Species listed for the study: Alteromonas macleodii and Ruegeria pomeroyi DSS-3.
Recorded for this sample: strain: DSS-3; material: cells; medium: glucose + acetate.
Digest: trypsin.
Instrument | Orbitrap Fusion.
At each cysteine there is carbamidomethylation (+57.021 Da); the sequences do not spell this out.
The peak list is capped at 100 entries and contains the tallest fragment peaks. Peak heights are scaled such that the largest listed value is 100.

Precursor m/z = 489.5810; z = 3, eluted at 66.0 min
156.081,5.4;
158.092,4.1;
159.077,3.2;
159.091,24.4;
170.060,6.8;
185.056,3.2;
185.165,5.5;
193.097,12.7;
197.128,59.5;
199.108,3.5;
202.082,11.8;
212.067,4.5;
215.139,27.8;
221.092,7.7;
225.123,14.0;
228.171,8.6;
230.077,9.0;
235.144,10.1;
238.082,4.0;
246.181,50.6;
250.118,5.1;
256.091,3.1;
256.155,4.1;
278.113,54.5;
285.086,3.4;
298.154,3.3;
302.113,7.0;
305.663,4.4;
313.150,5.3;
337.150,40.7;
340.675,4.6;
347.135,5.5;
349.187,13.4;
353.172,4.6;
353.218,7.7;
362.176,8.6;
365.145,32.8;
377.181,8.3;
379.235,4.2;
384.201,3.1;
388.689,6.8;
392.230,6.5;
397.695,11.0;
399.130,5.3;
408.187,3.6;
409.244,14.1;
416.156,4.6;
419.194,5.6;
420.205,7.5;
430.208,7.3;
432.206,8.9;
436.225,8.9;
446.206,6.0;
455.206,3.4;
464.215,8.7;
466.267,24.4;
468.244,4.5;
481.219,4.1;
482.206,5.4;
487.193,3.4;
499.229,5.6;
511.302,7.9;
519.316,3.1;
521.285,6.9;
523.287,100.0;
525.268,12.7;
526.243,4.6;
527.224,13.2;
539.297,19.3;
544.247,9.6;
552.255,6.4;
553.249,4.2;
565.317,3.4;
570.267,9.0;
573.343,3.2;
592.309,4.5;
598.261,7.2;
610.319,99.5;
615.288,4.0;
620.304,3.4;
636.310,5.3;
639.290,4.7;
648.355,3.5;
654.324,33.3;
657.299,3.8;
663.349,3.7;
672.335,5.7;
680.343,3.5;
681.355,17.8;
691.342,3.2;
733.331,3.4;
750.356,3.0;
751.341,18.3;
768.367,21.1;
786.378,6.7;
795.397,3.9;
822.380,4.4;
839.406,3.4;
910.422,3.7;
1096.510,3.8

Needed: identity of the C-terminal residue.
It is lysine (K).

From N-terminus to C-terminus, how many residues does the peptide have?
Number of residues: 13.

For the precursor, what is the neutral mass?
Subtract 1.00728 from the m/z and multiply the result by 3: 1465.721 Da.

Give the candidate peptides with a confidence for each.
ELKWDNASGGYVK
How sure: secure

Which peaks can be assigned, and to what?
523.287 y5+
610.319 y6+
278.113 internal GGY
246.181 y2+
654.324 b5-H2O+
365.145 internal SGGY
215.139 a2+
466.267 y4+
159.091 imm W
768.367 b6-H2O+
539.297 b4-H2O+
681.355 y7+
409.244 y3+
225.123 b2-H2O+
193.097 internal GY-CO
202.082 internal SGG
544.247 internal KWDN
230.077 internal DN
464.215 b8-NH3++
228.171 y2-H2O+
377.181 internal GGYV
353.218 b3-H2O+
221.092 internal GY
420.205 b7-H2O++
430.208 internal KWD
302.113 internal WD
786.378 b6+
672.335 b5+
416.156 internal WDN
592.309 y6-H2O+
305.663 y6++
795.397 y8+
1096.510 y10+
663.349 y7-H2O+
910.422 y9+
487.193 internal WDNA
839.406 b7-H2O+
159.077 internal AS

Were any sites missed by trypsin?
1, after K3.

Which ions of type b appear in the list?
b5 and b6.